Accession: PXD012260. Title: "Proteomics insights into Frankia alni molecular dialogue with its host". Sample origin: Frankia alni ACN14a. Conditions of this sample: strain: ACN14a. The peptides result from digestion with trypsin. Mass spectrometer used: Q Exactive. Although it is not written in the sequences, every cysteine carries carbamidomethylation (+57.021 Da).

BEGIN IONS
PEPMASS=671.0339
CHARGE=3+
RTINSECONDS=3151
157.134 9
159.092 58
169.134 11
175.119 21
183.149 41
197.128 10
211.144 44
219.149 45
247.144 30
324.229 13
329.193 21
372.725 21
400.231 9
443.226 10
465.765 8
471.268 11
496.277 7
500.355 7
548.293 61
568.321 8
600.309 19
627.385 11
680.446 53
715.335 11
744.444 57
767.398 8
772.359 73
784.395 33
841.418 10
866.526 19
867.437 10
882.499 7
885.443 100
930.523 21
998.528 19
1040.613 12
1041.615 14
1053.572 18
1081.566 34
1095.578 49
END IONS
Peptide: RPGGTVTDTPVWPM(ox)IVLR (90%)
PTMs: oxidation on M14
Chemical formula: C90H147N25O25S
Precursor mass error: +3.9 ppm
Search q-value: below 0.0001
Protein's organism: Frankia alni
Order taken from the database: R1-V6, T7-D8, P10-V11, P13-M14, I15-L17
Peak assignments: y1+ 175.119; y4+ 500.355; y6+ 744.444; y6++ 372.725; y7+ 930.523; y7++ 465.765; b6+ 568.321; b8+ 784.395; b9+ 885.443; b9++ 443.226; b11+ 1081.566; y6-CH4SO+ 680.446; y7-CH4SO+ 866.526; b9-H2O+ 867.437; a11+ 1053.572; immonium W 159.092